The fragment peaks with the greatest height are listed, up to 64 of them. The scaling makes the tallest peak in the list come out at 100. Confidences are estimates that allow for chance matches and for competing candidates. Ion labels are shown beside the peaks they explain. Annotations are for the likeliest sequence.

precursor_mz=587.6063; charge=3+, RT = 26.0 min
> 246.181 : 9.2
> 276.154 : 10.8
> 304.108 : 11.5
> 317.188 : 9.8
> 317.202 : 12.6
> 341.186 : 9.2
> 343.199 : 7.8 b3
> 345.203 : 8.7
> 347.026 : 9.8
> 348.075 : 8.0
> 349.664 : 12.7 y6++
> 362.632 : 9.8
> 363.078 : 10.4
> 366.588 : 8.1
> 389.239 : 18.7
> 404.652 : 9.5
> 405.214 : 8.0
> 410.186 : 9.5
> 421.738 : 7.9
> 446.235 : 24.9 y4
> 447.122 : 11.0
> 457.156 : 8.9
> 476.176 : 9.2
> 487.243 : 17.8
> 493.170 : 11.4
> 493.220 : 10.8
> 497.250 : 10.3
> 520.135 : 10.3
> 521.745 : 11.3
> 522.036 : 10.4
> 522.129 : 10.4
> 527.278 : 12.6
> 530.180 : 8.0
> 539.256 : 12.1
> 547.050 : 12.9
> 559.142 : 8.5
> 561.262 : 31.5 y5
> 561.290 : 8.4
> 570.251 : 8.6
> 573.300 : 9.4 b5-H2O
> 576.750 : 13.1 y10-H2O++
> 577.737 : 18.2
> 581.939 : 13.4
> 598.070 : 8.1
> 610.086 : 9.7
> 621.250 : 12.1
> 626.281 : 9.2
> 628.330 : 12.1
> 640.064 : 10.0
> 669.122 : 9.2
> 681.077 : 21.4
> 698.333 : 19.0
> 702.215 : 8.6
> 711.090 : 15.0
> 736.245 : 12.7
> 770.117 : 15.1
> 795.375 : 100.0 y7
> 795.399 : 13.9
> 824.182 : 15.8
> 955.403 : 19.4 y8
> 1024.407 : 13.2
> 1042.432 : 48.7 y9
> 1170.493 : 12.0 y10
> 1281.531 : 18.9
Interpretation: QTITFQSC(cam)PHDEAAR
Chance of being right: 99%
Mods: carbamidomethylation on C8
Monoisotopic mass: 1759.7948 Da
Error: +1.3 ppm
Explained intensity: 31%
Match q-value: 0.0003
Measured neutral mass: 1759.797 Da

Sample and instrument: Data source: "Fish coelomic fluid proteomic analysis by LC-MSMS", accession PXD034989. Protease: trypsin. The instrument used was timsTOF Pro.